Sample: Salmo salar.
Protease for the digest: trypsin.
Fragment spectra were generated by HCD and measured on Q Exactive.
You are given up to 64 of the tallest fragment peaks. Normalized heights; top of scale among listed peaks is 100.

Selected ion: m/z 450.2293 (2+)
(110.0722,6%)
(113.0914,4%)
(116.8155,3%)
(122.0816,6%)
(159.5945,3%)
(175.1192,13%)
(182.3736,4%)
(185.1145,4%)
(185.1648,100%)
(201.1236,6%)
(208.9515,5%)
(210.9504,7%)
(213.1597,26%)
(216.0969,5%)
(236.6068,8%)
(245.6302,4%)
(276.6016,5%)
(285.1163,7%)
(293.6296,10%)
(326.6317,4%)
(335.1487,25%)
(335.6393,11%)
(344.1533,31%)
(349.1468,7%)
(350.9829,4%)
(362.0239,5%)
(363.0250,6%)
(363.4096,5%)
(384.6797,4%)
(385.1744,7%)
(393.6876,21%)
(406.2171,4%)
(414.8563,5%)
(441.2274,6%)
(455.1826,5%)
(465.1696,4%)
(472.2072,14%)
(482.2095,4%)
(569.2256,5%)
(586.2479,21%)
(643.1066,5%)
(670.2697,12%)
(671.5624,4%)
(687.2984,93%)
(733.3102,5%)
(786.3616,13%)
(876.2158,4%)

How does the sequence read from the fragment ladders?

The precursor appears at m/z 450.2293 with charge 2+; its neutral mass is 898.444 Da.

Starting from water plus a proton (19.018), the y series reads from the C-terminus:
y1 175.1192: +156.1014 = R
y2 335.1487: +160.0295 = C(+57.02)
y3 472.2072: +137.0585 = H
y4 586.2479: +114.0407 = N
y5 687.2984: +101.0505 = T
y6 786.3616: +99.0632 = V
From the last y ion to the intact peptide (MH+): 113.09 = L/I

Peptide match LVTNHC(cam)R; calc. mass 898.444 Da. The masses do not tell L from I, so that choice is not read from the ladders.

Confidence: 0.99
Explained peaks: 110.07 imm H; 175.12 y1+; 185.16 a2+; 201.12 VT internal; 213.16 b2+; 216.10 TN internal; 285.12 y4-NH3++; 293.63 y4++; 335.15 y2+; 335.64 y5-NH3++; 344.15 y5++; 384.68 y6-H2O++; 385.17 y6-NH3++; 393.69 y6++; 441.23 precursor-H2O++; 455.18 y3-NH3+; 472.21 y3+; 569.23 y4-NH3+; 586.25 y4+; 670.27 y5-NH3+; 687.30 y5+; 786.36 y6+